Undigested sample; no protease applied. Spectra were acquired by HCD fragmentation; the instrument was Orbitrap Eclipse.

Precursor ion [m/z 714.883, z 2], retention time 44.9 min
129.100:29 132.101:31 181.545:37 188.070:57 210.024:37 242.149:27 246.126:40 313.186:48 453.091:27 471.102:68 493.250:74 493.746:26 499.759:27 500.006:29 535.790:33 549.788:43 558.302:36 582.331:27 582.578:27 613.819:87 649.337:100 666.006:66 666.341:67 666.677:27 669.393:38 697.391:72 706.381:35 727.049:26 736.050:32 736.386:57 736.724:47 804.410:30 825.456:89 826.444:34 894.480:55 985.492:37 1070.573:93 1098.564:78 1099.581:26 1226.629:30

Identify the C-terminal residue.
That is leucine or isoleucine (L/I).

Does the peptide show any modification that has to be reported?
Yes, it has carbamidomethylation on C8.

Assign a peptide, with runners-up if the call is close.
1. KRDSPIQC(cam)IQAI (confidence 99%)

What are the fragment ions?
132.101 → y1
313.186 → y3-H2O
493.250 → b8^2
549.788 → b9^2
613.819 → b10^2
649.337 → b11^2
697.391 → b6
706.381 → precursor-NH3^2
825.456 → b7
985.492 → b8
1070.573 → a9
1098.564 → b9
1226.629 → b10

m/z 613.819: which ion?
m/z 613.819, ion b10^2, the first 10 residues (KRDSPIQCIQ), charge 2+.

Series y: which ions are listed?
y1.

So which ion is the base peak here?
What appears at m/z 649.337 is b11^2, namely the first 11 residues (KRDSPIQCIQA), charge 2+.